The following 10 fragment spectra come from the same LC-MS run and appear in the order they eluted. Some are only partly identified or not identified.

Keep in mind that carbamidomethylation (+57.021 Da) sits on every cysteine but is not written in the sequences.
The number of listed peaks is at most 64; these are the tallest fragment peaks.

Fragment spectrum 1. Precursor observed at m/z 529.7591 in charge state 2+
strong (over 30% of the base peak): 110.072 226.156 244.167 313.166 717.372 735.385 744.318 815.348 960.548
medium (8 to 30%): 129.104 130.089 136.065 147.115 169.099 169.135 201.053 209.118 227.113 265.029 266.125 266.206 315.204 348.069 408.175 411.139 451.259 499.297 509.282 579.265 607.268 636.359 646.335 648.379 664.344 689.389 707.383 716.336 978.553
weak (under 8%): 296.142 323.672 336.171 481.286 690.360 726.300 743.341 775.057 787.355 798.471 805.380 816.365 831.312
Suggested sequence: SRS[Phospho]PVHAPK
Assignment confidence: 98%
Order not shown by the fragments: S1-S3, P4-V5
Peak assignments: 110.07 (Imm-H) | 147.12 (y1) | 226.16 (y2-H2O) | 227.11 (b2-NH3) | 244.17 (y2) | 313.17 (b3-H3PO4) | 315.20 (y3) | 323.67 (b6-H3PO4^2) | 408.18 (b7^2) | 411.14 (b3) | 509.28 (b5-H3PO4) | 579.27 (a5) | 607.27 (b5) | 646.34 (b6-H3PO4) | 648.38 (y6) | 717.37 (b7-H3PO4) | 726.30 (b6-H2O) | 744.32 (b6) | 815.35 (b7)

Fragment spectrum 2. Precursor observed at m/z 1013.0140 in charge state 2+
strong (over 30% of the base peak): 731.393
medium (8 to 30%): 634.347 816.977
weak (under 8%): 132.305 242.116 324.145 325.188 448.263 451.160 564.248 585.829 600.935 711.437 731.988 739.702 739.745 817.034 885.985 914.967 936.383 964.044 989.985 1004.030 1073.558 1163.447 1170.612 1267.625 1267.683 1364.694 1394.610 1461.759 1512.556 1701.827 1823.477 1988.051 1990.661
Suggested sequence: SS[Phospho]PVLPPPPPGPPPPAAQNK
Assignment confidence: 50%
Alternative assignments: S[Phospho]SPVLPPPPPGPPPPAAQNK - 40%
Peak assignments, assuming the first: 451.16 (b4) | 564.25 (b5) | 634.35 (y13^2) | 731.39 (y15^2) | 885.99 (y18^2) | 964.04 (precursor-H3PO4^2) | 1073.56 (y11) | 1170.61 (y12) | 1267.68 (y13) | 1461.76 (y15)

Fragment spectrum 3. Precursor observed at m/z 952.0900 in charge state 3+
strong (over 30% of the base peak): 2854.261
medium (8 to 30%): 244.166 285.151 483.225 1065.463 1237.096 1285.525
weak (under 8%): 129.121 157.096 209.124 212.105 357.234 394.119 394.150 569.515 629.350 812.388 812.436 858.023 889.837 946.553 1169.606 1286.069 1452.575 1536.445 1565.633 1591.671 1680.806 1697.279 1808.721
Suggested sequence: VGQPDEVSFSGASHS[Phospho]PNVYSQEDLPK
Assignment confidence: 25%
Alternative assignments: VGQPDEVSFSGASHSPNVYS[Phospho]QEDLPK - 10%; VGQPDEVSFSGAS[Phospho]HSPNVYSQEDLPK - 10%; VGQPDEVSFS[Phospho]GASHSPNVYSQEDLPK - 5%
Peak assignments, assuming the first: 157.10 (b2) | 244.17 (y2) | 285.15 (b3) | 812.39 (b8) | 1065.46 (y19^2) | 1565.63 (b15) | 2854.26 (precursor)

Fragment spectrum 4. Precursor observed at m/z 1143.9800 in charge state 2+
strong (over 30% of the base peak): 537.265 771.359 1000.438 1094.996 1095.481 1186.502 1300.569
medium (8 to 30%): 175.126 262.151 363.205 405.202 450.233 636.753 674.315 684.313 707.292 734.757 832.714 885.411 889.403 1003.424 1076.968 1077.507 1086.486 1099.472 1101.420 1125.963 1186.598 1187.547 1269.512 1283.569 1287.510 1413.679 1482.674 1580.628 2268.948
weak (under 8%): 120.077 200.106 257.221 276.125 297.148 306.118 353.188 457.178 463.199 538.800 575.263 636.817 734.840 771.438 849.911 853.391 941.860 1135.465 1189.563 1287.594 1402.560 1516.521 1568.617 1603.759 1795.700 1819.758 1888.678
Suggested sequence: AGFESTNS[Phospho]LNSVDNSFSSTSR
Assignment confidence: 85%
Alternative assignments: AGFES[Phospho]TNSLNSVDNSFSSTSR - 5%; AGFEST[Phospho]NSLNSVDNSFSSTSR - 5%
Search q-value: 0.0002; Order not shown by the fragments: A1-N7, S11-V12, S15-F16, S20-R21
Peak assignments, assuming the first: 262.15 (y2) | 363.21 (y3) | 450.23 (y4) | 537.27 (y5) | 707.29 (b7) | 771.36 (y7) | 885.41 (y8) | 889.40 (b9-H3PO4) | 1000.44 (y9) | 1095.00 (precursor-H3PO4^2) | 1099.47 (y20-H2O^2) | 1101.42 (b10) | 1135.47 (precursor-NH3^2) | 1189.56 (b12-H3PO4) | 1269.51 (b12-H2O) | 1283.57 (y12-NH3) | 1287.51 (b12) | 1300.57 (y12) | 1402.56 (b13) | 1413.68 (y13) | 1482.67 (y14-H3PO4) | 1580.63 (y14)

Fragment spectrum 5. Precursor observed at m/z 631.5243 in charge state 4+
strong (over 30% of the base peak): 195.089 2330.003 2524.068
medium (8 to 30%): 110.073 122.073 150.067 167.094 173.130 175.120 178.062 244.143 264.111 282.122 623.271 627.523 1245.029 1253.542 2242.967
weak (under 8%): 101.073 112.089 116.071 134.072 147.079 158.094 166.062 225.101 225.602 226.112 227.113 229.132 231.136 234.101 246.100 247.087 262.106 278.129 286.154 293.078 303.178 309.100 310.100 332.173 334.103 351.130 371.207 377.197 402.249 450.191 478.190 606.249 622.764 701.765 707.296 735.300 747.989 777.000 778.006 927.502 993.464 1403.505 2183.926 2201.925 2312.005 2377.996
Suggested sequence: not identified

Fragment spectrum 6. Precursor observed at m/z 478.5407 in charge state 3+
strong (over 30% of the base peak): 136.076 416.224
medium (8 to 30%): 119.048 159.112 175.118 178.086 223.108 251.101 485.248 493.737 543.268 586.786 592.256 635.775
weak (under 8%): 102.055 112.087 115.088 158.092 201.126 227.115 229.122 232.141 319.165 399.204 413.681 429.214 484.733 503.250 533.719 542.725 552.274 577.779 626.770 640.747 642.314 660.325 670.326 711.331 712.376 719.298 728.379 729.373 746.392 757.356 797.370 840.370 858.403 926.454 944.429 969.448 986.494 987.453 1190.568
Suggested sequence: YSVEESRS[Phospho]PSGR
Assignment confidence: 70%
Alternative assignments: YSVEES[Phospho]RSPSGR - 30%
Peak assignments, assuming the first: 102.06 (Imm-E) | 112.09 (Imm-R-NH3) | 136.08 (Imm-Y) | 158.09 (y1-NH3) | 175.12 (y1) | 223.11 (a2) | 232.14 (y2) | 251.10 (b2) | 399.20 (y4-NH3) | 413.68 (y7^2) | 416.22 (y4) | 429.21 (y8-H3PO4^2) | 485.25 (y5-H3PO4) | 493.74 (y9-H3PO4^2) | 533.72 (y9-H2O^2) | 542.73 (y9^2) | 543.27 (y10-H3PO4^2) | 586.79 (y11-H3PO4^2) | 592.26 (y10^2) | 626.77 (y11-H2O^2) | 635.78 (y11^2) | 728.38 (y7-H3PO4)

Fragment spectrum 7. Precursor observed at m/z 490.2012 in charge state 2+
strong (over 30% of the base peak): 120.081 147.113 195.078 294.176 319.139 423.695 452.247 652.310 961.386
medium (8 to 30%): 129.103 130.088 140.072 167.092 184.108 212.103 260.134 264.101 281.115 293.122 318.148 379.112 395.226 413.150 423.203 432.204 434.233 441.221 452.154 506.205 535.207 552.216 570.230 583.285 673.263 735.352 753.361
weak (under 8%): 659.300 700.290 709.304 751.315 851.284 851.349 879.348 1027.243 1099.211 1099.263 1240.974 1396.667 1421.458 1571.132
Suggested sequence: QTS[Phospho]MGTFK
Assignment confidence: 80%
Alternative assignments: QT[Phospho]SMGTFK - 15%
Peak assignments, assuming the first: 120.08 (Imm-F) | 130.09 (y1-NH3) | 147.11 (y1) | 212.10 (b2-H2O) | 294.18 (y2) | 395.23 (y3) | 434.23 (y4-H2O) | 441.22 (precursor-H3PO4^2) | 452.25 (y4) | 583.29 (y5) | 652.31 (y6-H3PO4) | 753.36 (y7-H3PO4) | 851.35 (y7)

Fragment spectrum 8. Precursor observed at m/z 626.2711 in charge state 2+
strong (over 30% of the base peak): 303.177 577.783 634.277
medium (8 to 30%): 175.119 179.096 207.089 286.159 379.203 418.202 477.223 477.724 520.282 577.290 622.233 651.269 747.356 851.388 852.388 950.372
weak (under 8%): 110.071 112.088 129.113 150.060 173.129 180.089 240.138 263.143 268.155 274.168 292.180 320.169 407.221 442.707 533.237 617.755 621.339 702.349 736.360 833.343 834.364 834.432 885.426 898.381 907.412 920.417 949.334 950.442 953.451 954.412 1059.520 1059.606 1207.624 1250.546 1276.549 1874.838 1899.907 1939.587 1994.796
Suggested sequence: SLS[Phospho]HLTDDQR
Assignment confidence: 95%
Order not shown by the fragments: S1-S3
Peak assignments: 110.07 (Imm-H) | 112.09 (Imm-R-NH3) | 129.11 (Imm-R) | 173.13 (a2) | 175.12 (y1) | 303.18 (y2) | 418.20 (y3) | 442.71 (y7^2) | 477.22 (y8-H3PO4^2) | 520.28 (b5-H3PO4) | 533.24 (y4) | 577.29 (precursor-H3PO4^2) | 617.76 (precursor-NH3^2) | 621.34 (b6-H3PO4) | 634.28 (y5) | 736.36 (b7-H3PO4) | 747.36 (y6) | 851.39 (b8-H3PO4) | 953.45 (y8-H3PO4)

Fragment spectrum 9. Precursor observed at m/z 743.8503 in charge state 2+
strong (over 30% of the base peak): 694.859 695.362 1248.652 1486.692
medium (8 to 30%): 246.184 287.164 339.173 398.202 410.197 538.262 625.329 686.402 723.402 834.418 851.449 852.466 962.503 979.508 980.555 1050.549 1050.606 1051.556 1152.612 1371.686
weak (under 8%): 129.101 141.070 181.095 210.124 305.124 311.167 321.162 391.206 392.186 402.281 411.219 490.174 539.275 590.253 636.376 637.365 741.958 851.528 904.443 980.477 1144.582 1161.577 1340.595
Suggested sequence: GT[Phospho]PTAQQSSFGVVK
Assignment confidence: 98%
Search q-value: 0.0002; Order not shown by the fragments: G1-T2, P3-T4, S9-V12
Peak assignments: 129.10 (y1-H2O) | 246.18 (y2) | 398.20 (int(PTAQ)) | 410.20 (b5-H3PO4) | 490.17 (b5-H2O) | 538.26 (b6-H3PO4) | 636.38 (y6) | 694.86 (precursor-H3PO4^2) | 723.40 (y7) | 851.45 (y8) | 962.50 (y9-NH3) | 979.51 (y9) | 1050.55 (y10) | 1248.65 (y12) | 1340.60 (b13) | 1486.69 (precursor)

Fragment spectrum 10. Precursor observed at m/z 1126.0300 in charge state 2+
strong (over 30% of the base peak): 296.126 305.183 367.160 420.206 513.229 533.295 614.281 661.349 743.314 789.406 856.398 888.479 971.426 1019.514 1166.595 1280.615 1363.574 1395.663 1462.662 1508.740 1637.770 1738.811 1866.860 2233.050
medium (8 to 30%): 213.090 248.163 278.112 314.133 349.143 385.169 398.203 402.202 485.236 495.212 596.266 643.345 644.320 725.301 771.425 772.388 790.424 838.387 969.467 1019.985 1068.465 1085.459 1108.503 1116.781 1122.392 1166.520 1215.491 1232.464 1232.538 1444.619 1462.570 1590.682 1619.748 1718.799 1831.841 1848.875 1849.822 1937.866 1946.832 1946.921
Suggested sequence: DPTAQTEIDNFMVQQLDGTK
Assignment confidence: 50%
Alternative assignments: DPTAQTELDNFMVQQLDGTK - 50%
Peak assignments, assuming the first: 213.09 (b2) | 248.16 (y2) | 296.13 (b3-H2O) | 305.18 (y3) | 314.13 (b3) | 367.16 (b4-H2O) | 385.17 (b4) | 398.20 (int(PTAQ)) | 402.20 (y4-H2O) | 420.21 (y4) | 485.24 (a5) | 495.21 (b5-H2O) | 513.23 (b5) | 533.30 (y5) | 596.27 (b6-H2O) | 614.28 (b6) | 643.35 (y6-H2O) | 644.32 (y6-NH3) | 661.35 (y6) | 725.30 (b7-H2O) | 743.31 (b7) | 772.39 (y7-NH3) | 789.41 (y7) | 838.39 (b8-H2O) | 856.40 (b8) | 888.48 (y8) | 969.47 (y17^2) | 971.43 (b9) | 1019.51 (y9) | 1019.99 (y18^2) | 1068.47 (b10-NH3) | 1085.46 (b10) | 1166.60 (y10) | 1232.54 (b11) | 1280.62 (y11) | 1363.57 (b12) | 1395.66 (y12) | 1444.62 (b13-H2O) | 1462.66 (b13) | 1508.74 (y13) | 1590.68 (b14) | 1619.75 (y14-H2O) | 1637.77 (y14) | 1718.80 (b15) | 1738.81 (y15) | 1831.84 (b16) | 1848.88 (y16-H2O) | 1866.86 (y16)

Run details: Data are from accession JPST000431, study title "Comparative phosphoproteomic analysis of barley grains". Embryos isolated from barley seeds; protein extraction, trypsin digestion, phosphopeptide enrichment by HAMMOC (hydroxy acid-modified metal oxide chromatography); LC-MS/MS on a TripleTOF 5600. Conditions of this sample: organism: Hordeum vulgare; material: seed embryo; extract: phosphopeptide enrichment (HAMMOC). Digestion protease: trypsin. The data come from TripleTOF 5600.